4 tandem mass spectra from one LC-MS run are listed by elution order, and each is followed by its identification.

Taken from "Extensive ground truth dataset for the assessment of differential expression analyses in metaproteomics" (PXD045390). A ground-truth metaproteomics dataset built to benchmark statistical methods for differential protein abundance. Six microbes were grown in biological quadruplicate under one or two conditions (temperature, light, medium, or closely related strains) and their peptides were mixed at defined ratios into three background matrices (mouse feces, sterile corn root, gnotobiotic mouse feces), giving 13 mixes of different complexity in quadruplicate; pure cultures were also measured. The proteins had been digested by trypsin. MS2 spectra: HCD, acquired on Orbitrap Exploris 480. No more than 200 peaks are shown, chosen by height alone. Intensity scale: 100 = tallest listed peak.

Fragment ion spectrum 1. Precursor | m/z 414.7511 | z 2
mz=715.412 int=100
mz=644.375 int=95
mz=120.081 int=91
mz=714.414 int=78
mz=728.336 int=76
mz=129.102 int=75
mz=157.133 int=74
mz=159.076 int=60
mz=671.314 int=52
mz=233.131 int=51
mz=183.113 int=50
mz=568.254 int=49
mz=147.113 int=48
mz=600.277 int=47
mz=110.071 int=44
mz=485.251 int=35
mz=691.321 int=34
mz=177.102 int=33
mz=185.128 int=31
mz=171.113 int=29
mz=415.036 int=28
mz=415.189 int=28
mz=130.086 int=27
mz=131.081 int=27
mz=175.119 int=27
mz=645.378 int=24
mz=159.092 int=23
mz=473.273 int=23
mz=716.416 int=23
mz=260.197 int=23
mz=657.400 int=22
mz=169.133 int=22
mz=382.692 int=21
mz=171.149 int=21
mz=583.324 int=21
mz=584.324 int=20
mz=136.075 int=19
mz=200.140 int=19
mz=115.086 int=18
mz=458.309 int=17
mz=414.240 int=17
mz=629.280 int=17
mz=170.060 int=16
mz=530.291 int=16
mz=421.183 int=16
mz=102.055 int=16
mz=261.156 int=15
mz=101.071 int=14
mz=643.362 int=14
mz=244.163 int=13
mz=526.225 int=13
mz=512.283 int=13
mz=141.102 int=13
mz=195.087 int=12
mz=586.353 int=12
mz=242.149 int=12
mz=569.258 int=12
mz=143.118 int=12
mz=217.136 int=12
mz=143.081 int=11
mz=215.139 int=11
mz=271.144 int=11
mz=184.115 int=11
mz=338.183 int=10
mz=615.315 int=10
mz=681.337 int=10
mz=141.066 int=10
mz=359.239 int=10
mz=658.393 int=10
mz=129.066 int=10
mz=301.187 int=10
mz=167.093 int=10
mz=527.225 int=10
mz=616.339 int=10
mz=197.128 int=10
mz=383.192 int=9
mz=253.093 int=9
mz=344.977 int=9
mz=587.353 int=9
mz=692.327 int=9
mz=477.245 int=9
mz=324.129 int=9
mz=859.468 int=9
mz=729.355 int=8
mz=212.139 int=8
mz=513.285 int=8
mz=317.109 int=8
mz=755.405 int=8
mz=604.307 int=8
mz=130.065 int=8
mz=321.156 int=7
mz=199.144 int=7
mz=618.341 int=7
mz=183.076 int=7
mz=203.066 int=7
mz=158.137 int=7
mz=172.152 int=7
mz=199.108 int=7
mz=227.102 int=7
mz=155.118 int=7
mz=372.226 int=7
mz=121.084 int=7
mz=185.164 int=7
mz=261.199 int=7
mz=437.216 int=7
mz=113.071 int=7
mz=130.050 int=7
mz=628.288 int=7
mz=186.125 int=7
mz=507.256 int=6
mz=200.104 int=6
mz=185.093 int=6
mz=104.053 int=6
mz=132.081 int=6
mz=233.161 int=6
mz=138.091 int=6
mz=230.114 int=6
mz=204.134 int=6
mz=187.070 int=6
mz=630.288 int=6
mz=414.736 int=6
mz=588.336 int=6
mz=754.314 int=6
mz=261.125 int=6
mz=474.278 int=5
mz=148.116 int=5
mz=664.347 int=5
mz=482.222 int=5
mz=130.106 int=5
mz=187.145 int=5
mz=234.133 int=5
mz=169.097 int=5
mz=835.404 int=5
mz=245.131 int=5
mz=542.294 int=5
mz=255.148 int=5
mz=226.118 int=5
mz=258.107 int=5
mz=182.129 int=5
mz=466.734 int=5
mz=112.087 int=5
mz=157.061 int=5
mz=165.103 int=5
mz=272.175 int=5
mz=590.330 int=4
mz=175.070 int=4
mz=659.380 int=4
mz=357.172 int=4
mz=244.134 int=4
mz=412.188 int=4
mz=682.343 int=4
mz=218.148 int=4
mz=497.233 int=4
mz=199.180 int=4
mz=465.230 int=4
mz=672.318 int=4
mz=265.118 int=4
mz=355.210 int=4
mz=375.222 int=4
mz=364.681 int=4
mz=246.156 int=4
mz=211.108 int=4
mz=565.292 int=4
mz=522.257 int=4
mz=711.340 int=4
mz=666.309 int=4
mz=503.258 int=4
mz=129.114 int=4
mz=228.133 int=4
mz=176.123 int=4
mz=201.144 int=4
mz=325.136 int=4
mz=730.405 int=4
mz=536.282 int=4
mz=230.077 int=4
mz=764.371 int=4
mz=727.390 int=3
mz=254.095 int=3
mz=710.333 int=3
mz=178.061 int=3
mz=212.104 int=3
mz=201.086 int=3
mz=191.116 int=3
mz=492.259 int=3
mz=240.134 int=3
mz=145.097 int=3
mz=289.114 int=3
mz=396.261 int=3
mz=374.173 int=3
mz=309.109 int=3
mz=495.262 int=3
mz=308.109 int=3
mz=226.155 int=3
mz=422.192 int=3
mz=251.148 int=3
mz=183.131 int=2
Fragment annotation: 715.41 y8+ iso1 | 714.41 y8+ | 129.10 y1-H2O+ | 147.11 y1+ | 171.11 b2+ | 130.09 y1-NH3+ | 473.27 y5+ | 716.42 y8+ iso2 | 657.40 y7+ | 244.16 y2+ | 586.35 y6+ | 242.15 b3+ | 143.12 a2+ | 301.19 y3+ | 587.35 y6+ iso1 | 372.23 y4+ | 474.28 y5+ iso1 | 148.12 y1+ iso1 | 228.13 y5-H2O++ | 226.16 y2-H2O+
ID: LGAITAGPK with an M+1 precursor - very likely
Monoisotopic mass: 826.4913 Da

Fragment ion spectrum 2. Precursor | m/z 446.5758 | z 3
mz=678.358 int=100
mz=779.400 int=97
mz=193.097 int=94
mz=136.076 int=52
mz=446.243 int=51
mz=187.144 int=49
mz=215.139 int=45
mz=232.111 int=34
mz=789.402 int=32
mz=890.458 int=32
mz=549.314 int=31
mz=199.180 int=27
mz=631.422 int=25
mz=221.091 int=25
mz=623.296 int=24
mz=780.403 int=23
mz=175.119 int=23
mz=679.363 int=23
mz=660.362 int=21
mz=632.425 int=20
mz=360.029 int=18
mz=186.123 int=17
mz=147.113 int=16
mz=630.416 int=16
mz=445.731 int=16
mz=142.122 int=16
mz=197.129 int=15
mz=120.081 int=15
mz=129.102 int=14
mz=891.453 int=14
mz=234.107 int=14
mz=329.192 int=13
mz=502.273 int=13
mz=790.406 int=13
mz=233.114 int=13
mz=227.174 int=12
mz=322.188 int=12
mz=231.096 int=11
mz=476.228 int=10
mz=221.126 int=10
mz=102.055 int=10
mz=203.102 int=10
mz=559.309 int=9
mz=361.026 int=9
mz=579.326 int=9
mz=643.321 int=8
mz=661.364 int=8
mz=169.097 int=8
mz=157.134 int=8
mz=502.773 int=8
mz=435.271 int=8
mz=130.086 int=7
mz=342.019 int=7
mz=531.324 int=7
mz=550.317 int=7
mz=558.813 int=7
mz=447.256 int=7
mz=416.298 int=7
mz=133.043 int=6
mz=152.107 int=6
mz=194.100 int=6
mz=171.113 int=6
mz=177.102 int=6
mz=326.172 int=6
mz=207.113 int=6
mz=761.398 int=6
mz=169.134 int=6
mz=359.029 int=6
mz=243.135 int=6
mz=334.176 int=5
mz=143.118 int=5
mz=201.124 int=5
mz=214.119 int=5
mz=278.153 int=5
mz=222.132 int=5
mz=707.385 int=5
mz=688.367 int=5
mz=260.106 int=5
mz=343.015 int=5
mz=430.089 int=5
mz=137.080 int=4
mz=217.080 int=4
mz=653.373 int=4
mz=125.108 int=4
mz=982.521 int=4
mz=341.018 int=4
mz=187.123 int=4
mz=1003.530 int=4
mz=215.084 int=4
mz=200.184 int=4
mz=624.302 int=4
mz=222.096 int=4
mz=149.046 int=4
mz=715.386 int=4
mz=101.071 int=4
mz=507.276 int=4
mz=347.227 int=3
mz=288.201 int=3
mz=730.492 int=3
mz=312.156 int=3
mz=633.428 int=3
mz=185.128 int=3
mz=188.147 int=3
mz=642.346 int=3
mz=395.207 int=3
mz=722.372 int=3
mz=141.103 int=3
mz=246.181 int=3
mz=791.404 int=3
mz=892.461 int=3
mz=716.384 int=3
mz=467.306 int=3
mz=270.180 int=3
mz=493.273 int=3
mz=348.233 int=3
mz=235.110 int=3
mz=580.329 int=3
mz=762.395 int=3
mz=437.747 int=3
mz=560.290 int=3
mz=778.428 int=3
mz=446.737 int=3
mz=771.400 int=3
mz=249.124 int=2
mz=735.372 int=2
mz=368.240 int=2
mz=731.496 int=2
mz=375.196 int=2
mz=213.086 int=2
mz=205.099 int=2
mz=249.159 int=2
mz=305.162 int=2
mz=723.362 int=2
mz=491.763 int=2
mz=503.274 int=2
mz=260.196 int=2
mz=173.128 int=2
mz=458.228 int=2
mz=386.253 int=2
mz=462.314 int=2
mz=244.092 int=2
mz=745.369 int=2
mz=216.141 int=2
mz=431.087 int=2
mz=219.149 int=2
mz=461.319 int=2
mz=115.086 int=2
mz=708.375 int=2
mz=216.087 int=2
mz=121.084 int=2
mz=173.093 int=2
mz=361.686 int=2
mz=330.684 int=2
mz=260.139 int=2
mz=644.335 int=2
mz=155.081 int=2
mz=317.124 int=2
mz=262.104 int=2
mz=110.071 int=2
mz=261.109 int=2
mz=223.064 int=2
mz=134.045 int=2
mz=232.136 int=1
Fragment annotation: 193.10 a2+ | 136.08 imm(Y) | 446.24 prec+++ | 789.40 y6+ | 890.46 y7+ | 221.09 b2+ | 175.12 y1+ | 660.36 y5+ | 502.27 y8++ | 790.41 y6+ iso1 | 102.06 imm(E) | 559.31 y9++ iso1 | 661.36 y5+ iso1 | 502.77 y8++ iso1 | 531.32 y4+ | 558.81 y9++ | 416.30 y3+ | 194.10 a2+ iso1 | 334.18 b3+ | 137.08 imm(Y) iso1 | 1003.53 y8+ | 222.10 b2+ iso1 | 288.20 y2+ | 642.35 y5-H2O+ | 395.21 y6++ | 791.40 y6+ iso2 | 493.27 y8-H2O++ | 771.40 y6-H2O+ | 503.27 y8++ iso2 | 330.68 y5++
ID: GYLLTEEDKLR with an M+1 precursor - near certain
Monoisotopic mass: 1335.7034 Da

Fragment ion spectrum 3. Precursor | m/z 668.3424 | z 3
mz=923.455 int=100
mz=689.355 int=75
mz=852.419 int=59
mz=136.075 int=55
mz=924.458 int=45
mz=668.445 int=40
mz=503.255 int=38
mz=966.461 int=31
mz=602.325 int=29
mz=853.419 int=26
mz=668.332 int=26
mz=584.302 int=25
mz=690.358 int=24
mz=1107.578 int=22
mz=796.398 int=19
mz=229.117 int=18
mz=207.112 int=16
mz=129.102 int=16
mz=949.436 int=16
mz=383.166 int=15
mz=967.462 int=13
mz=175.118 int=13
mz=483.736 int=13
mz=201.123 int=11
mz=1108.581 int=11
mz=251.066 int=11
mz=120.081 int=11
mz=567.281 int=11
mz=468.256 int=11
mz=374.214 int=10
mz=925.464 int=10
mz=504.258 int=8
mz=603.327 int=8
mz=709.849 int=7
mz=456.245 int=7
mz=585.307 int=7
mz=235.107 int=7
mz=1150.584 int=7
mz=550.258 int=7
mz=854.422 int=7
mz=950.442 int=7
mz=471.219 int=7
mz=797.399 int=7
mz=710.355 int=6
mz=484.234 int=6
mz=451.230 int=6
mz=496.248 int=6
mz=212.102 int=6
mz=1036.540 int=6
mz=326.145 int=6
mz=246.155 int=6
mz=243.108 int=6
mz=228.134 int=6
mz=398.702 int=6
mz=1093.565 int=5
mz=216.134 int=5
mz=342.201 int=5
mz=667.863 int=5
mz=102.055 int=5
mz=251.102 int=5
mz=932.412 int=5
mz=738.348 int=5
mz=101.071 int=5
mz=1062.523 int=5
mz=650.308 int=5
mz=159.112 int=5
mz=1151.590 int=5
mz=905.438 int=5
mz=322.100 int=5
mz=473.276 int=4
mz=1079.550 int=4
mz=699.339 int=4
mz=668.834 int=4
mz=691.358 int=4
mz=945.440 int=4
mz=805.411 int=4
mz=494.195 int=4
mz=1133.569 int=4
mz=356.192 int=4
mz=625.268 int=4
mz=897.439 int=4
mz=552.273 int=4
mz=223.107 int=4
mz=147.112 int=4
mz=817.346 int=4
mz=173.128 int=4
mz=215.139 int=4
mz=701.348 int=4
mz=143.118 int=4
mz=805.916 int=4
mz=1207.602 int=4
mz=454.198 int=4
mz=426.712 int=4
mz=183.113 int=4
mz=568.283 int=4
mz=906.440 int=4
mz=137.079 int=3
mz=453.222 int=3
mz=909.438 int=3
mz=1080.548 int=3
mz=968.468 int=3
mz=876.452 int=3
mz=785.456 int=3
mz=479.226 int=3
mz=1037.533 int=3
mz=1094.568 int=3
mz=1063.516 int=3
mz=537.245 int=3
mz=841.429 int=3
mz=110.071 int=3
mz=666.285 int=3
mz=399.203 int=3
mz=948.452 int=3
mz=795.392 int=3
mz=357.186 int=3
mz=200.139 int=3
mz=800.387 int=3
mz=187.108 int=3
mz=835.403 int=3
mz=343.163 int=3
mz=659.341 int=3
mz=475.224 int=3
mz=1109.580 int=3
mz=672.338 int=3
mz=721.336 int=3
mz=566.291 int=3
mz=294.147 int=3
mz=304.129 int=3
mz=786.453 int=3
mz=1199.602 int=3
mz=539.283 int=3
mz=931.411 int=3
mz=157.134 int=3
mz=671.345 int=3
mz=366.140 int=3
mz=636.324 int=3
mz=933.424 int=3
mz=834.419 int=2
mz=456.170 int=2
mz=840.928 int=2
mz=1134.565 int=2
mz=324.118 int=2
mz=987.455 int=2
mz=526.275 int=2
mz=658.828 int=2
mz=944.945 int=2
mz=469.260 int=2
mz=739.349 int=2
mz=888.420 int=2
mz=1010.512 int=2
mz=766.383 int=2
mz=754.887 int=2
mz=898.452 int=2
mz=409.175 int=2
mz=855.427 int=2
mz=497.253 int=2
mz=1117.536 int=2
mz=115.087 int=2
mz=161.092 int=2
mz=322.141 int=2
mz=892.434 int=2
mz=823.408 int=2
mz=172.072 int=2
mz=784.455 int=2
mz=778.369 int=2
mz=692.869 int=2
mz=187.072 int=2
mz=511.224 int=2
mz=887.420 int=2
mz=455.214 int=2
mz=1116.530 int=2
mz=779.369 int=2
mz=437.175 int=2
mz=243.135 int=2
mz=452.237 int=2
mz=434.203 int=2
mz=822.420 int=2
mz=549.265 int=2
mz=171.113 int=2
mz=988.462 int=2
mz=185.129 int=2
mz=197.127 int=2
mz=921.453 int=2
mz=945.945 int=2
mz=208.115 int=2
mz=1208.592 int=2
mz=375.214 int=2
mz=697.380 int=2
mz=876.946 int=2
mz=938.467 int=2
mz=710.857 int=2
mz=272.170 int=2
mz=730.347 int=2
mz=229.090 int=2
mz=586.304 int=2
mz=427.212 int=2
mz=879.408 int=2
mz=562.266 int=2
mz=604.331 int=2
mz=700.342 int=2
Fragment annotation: 923.46 y8+ | 689.36 y6+ | 852.42 y7+ | 136.08 imm(Y) | 924.46 y8+ iso1 | 503.26 y4+ | 966.46 b9+ | 602.33 y5+ | 853.42 y7+ iso1 | 584.30 b5+ | 690.36 y6+ iso1 | 796.40 b7+ iso1 | 229.12 b2+ | 207.11 internal-AY-CO | 949.44 b9-NH3+ | 383.17 internal-PNNG | 967.46 b9+ iso1 | 175.12 y1+ | 201.12 a2+ | 567.28 b5-NH3+ | 374.21 y3+ | 925.46 y8+ iso2 | 504.26 y4+ iso1 | 603.33 y5+ iso1 | 709.85 y13++ | 456.25 b4+ | 585.31 b5+ iso1 | 235.11 internal-AY | 1150.58 b11+ | 854.42 y7+ iso2 | 950.44 b9-NH3+ iso1 | 471.22 internal-DLNQ | 797.40 b7+ iso2 | 710.36 y13++ iso1 | 496.25 internal-PNNGI | 212.10 internal-PN | 1036.54 y9+ | 326.15 internal-PNN | 246.16 y2+ | 243.11 internal-NQ | 228.13 internal-LN | 1093.57 y10+ | 342.20 b3+ | 102.06 imm(E) | 251.10 internal-YS | 101.07 imm(Q) | 1062.52 b10-NH3+ | 159.11 internal-SV-CO | 1151.59 b11+ iso1 | 905.44 y8-H2O+ | 1079.55 b10+ | 691.36 y6+ iso2 | 356.19 internal-LNQ | 223.11 internal-YS-CO | 143.12 internal-GI-CO | 1207.60 y11+ | 426.71 y7++ | 568.28 b5-NH3+ iso1 | 906.44 y8-H2O+ iso1 | 137.08 imm(Y) iso1 | 453.22 y8-H2O++ | 909.44 b8+ | 1080.55 b10+ iso1 | 968.47 b9+ iso2 | 1094.57 y10+ iso1 | 948.45 b9-H2O+ | 795.39 b7+ | 357.19 y3-NH3+ | 200.14 internal-LN-CO | 187.11 internal-SV | 343.16 internal-DLN | 566.29 b5-H2O+ | 304.13 internal-AYS-H2O | 157.13 internal-IA-CO | 671.35 y6-H2O+ | 855.43 y7+ iso3 | 497.25 internal-PNNGI iso1 | 322.14 internal-AYS | 172.07 internal-NG | 778.37 b7-NH3+ | 779.37 b7-NH3+ iso1 | 171.11 internal-GI | 185.13 internal-IA | 208.12 internal-AY-CO iso1 | 938.47 a9+ | 710.86 y13++ iso2 | 229.09 internal-NN | 427.21 y7++ iso1 | 604.33 y5+ iso2
ID: LDLNQPNNGIAYSVEQAR with an M+1 precursor - near certain
Monoisotopic mass: 2000.9916 Da

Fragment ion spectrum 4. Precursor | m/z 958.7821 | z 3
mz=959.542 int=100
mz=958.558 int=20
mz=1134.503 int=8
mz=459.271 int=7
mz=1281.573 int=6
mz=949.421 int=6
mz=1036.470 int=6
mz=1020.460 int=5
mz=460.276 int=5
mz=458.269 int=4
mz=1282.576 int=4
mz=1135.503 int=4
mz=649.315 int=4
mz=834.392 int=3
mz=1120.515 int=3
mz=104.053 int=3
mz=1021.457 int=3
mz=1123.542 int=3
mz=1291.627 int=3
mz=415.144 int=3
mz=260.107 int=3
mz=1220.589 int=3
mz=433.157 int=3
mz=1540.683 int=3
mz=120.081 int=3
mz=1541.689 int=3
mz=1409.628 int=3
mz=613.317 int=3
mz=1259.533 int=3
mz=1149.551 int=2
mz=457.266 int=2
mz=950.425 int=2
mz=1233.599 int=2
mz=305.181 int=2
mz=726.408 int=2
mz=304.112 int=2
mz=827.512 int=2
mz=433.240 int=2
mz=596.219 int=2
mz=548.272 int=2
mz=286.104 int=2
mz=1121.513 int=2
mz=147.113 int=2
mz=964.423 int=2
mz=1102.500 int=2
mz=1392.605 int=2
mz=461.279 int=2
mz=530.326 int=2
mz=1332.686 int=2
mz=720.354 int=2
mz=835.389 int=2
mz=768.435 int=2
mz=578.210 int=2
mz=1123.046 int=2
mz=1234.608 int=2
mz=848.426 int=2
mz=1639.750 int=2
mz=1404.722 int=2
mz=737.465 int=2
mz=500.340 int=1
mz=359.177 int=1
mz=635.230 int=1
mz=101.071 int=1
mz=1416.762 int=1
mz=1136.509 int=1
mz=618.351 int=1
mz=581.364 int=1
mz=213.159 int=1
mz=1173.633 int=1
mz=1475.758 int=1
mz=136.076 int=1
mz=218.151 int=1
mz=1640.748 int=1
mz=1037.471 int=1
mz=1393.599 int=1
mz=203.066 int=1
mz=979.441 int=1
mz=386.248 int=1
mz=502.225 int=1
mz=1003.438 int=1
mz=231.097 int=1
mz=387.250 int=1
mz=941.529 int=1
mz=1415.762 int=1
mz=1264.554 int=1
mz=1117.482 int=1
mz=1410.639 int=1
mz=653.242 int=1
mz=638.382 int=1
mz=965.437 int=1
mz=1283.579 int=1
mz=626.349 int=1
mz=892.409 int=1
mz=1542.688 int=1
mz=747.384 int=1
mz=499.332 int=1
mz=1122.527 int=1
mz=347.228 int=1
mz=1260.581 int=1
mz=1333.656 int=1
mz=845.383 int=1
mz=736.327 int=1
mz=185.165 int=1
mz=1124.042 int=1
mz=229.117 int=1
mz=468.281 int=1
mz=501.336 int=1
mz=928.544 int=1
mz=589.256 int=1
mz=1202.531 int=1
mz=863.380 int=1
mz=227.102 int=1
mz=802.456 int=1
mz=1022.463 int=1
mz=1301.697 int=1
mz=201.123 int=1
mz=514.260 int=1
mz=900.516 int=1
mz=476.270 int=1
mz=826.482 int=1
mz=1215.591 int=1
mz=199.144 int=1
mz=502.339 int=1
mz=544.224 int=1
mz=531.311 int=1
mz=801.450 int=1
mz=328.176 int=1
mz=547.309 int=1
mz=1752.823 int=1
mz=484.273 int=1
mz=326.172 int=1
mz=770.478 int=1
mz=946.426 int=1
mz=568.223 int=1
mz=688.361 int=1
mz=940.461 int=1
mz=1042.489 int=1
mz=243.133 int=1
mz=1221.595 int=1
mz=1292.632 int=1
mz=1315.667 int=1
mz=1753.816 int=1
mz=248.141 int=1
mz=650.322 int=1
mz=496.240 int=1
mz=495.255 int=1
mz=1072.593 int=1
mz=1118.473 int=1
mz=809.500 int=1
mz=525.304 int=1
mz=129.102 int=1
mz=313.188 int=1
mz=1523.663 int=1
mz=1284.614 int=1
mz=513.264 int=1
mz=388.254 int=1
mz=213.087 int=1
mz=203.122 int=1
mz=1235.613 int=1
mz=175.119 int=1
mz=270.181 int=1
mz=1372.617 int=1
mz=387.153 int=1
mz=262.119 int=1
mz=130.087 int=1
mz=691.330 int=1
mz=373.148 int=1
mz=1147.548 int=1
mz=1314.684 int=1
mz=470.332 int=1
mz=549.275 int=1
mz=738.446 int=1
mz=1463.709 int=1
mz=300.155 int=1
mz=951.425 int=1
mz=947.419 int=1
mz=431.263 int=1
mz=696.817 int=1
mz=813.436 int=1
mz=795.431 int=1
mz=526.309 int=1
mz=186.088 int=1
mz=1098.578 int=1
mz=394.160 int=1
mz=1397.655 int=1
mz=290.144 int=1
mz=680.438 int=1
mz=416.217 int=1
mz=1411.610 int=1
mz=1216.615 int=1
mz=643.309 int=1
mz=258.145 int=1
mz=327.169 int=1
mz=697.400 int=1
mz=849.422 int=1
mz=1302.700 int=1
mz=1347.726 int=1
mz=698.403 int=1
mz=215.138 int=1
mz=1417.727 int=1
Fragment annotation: 1134.50 y11+ | 1281.57 y12+ | 949.42 y9+ | 1020.46 y10+ | 1282.58 y12+ iso1 | 1135.50 y11+ iso1 | 649.32 y6+ | 834.39 y8+ | 1120.52 b11+ | 104.05 imm(M) | 1021.46 y10+ iso1 | 415.14 b4-H2O+ | 260.11 internal-MQ | 1220.59 y23++ | 433.16 b4+ | 1540.68 y14+ | 120.08 imm(F) | 1541.69 y14+ iso1 | 1409.63 y13+ | 950.43 y9+ iso1 | 1233.60 b12+ | 305.18 y3+ | 304.11 b3+ | 433.24 y4+ | 596.22 b5+ | 548.27 y5+ | 286.10 b3-H2O+ | 1121.51 b11+ iso1 | 147.11 y1+ | 964.42 b9+ | 1102.50 b11-H2O+ | 1392.61 y13-NH3+ | 720.35 y7+ | 835.39 a8+ | 578.21 b5-H2O+ | 1234.61 b12+ iso1 | 1639.75 y15+ | 359.18 internal-VMQ | 635.23 b6-H2O+ | 101.07 imm(Q) | 1136.51 y11+ iso2 | 581.36 internal-PLTGVI | 213.16 internal-VI | 136.08 imm(Y) | 218.15 y2+ | 1640.75 y15+ iso1 | 1393.60 y13-NH3+ iso1 | 203.07 b2+ | 502.23 y10-NH3++ | 1003.44 b10-H2O+ | 231.10 internal-TE | 1264.55 y12-NH3+ | 1117.48 y11-NH3+ | 1410.64 y13+ iso1 | 653.24 b6+ | 1283.58 y12+ iso2 | 1542.69 y14+ iso2 | 185.17 internal-VI-CO | 468.28 internal-PLTGV | 863.38 b8+ | 1022.46 y10+ iso2 | 201.12 y2-NH3+ | 1215.59 b12-H2O+ | 1752.82 y16+ | 946.43 b9-H2O+ | 568.22 a5+ | 1753.82 y16+ iso1 | 650.32 y6+ iso1 | 129.10 y1-H2O+ | 213.09 internal-TE-H2O | 1235.61 b12+ iso2 | 270.18 internal-GVI | 262.12 internal-FN | 130.09 y1-NH3+ | 549.28 y5+ iso1 | 1463.71 b14+ | 951.43 y9+ iso2 | 186.09 internal-NA | 394.16 internal-TEY | 416.22 y4-NH3+ | 258.15 internal-TGV | 215.14 internal-LT
ID: SDTEYGPLTGVIVMQFNADNATDQSAK with an M+2 precursor - very likely
Monoisotopic mass: 2871.3233 Da
Protein: Porin (ropA2, Q1MJ66)
Location: 98-124